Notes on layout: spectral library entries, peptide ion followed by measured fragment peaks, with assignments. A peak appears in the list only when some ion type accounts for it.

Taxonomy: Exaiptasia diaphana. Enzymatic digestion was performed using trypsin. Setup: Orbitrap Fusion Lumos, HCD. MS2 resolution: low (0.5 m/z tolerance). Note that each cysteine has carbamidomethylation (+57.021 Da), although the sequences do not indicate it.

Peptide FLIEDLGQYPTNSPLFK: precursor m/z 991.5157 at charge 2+
m=1252.68;h=284 (y11 iso1)
m=1251.68;h=409 (y11)
m=1067.61;h=214 (y9 iso1)
m=1066.56;h=423 (y9)
m=982.57;h=204 (precursor-H2O++)
m=904.53;h=352 (y8 iso1)
m=903.56;h=1000 (y8)
m=886.42;h=124 (y8-NH3)
m=806.51;h=158 (y7)
m=789.39;h=122 (y7-NH3)
m=705.48;h=124 (y6)
m=618.34;h=208 (b5)
m=591.31;h=156 (y5)
m=505.34;h=193 (y4 iso1)
m=504.35;h=445 (y4)
m=503.45;h=147 (b4)
m=374.25;h=207 (b3)
m=357.23;h=133 (b3-NH3)
m=356.16;h=126 (b3-H2O)
m=294.21;h=138 (y2)
m=261.21;h=616 (b2)
m=243.16;h=195 (b2-H2O)
m=233.18;h=378 (a2)
m=136.05;h=153 (immonium Y)
m=129.23;h=232 (y1-H2O)
P(correct): 99%

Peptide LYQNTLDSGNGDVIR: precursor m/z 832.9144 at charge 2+
m=1371.72;h=123 (y13-NH3)
m=1261.70;h=276 (y12 iso1)
m=1260.71;h=499 (y12)
m=1243.65;h=167 (y12-NH3)
m=1147.63;h=197 (y11 iso1)
m=1146.64;h=397 (y11)
m=1046.60;h=241 (y10 iso1)
m=1045.59;h=601 (y10)
m=933.52;h=318 (y9 iso1)
m=932.48;h=1000 (y9)
m=915.52;h=124 (y9-NH3)
m=824.80;h=141 (precursor-NH3++)
m=818.49;h=255 (y8 iso1)
m=817.51;h=803 (y8)
m=731.50;h=153 (y7 iso1)
m=730.46;h=349 (y7)
m=673.48;h=131 (y6)
m=559.36;h=153 (y5)
m=387.33;h=328 (y3)
m=288.29;h=143 (y2)
m=277.17;h=171 (b2)
m=249.22;h=438 (a2)
m=175.14;h=294 (y1)
m=136.13;h=440 (immonium Y)
P(correct): 99%

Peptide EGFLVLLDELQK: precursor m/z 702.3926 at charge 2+
m=1070.62;h=249 (y9)
m=958.54;h=210 (y8 iso1)
m=957.59;h=579 (y8)
m=859.51;h=325 (y7 iso1)
m=858.51;h=818 (y7)
m=745.49;h=365 (y6)
m=632.40;h=251 (y5)
m=447.28;h=246 (b4)
m=429.24;h=215 (b4-H2O)
m=334.19;h=479 (b3)
m=258.18;h=244 (y2-NH3)
m=187.11;h=413 (b2)
m=159.07;h=298 (a2)
m=147.18;h=295 (y1)
m=130.11;h=386 (y1-NH3)
m=129.13;h=368 (y1-H2O)
m=120.15;h=1000 (immonium F)
P(correct): 99%